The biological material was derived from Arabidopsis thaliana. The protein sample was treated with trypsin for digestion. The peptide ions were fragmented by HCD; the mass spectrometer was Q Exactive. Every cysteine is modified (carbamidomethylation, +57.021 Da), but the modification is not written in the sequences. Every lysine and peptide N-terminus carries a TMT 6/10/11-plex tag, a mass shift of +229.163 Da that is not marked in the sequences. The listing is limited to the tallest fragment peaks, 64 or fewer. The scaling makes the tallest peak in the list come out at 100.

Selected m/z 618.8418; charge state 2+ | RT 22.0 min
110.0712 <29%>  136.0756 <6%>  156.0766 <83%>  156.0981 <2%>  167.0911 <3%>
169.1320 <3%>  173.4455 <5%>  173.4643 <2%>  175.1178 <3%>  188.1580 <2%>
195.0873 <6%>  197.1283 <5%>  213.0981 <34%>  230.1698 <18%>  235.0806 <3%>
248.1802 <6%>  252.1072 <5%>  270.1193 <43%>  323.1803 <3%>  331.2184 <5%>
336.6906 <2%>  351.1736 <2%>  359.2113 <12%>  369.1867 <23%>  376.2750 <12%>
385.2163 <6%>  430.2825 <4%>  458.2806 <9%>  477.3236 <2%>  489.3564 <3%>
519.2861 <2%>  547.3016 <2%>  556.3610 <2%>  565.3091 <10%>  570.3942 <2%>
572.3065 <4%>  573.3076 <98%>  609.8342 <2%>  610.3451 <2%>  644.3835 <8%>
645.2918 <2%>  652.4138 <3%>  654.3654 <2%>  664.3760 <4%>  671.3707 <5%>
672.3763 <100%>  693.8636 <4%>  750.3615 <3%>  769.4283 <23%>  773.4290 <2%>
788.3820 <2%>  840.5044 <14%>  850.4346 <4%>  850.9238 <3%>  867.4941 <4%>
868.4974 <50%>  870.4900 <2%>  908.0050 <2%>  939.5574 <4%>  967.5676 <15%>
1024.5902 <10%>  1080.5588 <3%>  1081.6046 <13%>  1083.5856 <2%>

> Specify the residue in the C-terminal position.
Histidine, written H.

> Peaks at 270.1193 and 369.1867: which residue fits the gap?
Taking the difference yields 99.0674, in agreement with valine (V), residue mass 99.0684.

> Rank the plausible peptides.
EVDVPVVGGH
Chance of being right: 0.99

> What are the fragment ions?
y(1): 156.0766
y(2): 213.0981
y(3): 270.1193
y(4): 369.1867
y(6): 565.3091
y(7): 664.3760
b(1): 359.2113
b(2): 458.2806
b(3): 573.3076
b(4): 672.3763
b(5): 769.4283
b(6): 868.4974
b(7): 967.5676
b(8): 1024.5902
b(9): 1081.6046
y(2)-H2O: 195.0873
y(3)-H2O: 252.1072
b(4)-H2O: 654.3654
a(1): 331.2184
a(2): 430.2825
a(4): 644.3835
a(6): 840.5044
p-H2O++: 609.8342
int. VP-CO: 169.1320
int. VP: 197.1283
imm H: 110.0712
tag ion: 230.1698

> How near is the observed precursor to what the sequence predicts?
From the calculated m/z, 618.8429, an error of -1.8 ppm follows.

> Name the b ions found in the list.
b1, b2, b3, b4, b5, b6, b7, b8 and b9.